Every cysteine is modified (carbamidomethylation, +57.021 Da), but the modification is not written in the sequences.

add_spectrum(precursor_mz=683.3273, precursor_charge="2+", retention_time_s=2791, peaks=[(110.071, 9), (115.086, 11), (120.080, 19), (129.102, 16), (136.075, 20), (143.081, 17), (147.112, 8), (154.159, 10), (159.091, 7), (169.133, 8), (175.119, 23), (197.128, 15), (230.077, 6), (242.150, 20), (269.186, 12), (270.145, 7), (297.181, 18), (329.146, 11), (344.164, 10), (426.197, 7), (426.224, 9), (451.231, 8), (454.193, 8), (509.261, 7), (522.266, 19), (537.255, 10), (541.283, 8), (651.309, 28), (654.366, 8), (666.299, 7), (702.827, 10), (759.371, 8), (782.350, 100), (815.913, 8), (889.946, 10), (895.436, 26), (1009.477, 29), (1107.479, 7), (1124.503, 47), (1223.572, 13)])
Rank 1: AAVS[+27.9949]NIMEAFER
Probability correct: 90%
Alternative assignments: -
Modifications: formylation on S4
Monoisotopic mass: 1364.6395 Da
Mass error: +0.4 ppm
Share of listed intensity explained: 63%
Bonds covered: 9 of 11
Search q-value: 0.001
Measured neutral mass: 1364.640 Da
Assigned peaks: 175.119 [y1]; 451.231 [y3]; 522.266 [y4]; 651.309 [y5]; 782.350 [y6]; 895.436 [y7]; 1009.477 [y8]; 1124.503 [y9]; 1223.572 [y10]; 143.081 [b2]; 242.150 [b3]; 1107.479 [y9-NH3]; 454.193 [b5-NH3]; 115.086 [a2]; 230.077 [internal S[+27.9949]N]; 329.146 [internal VS[+27.9949]N]; 120.080 [Imm-F]

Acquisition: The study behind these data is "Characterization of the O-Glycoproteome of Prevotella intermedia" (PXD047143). This sample is of Prevotella intermedia ATCC 25611 = DSM 20706 origin. Prevotella intermedia was fractionated into membrane, soluble, detergent-extracted inner membrane and outer membrane vesicle samples to characterise its O-glycoproteome. Some membrane and vesicle samples were partially deglycosylated with trifluoromethanesulfonic acid. Proteins were separated by SDS-PAGE into 12 gel segments, digested and analysed by LC-MS/MS. Protease used: trypsin. The peptides were measured on Orbitrap Fusion Lumos.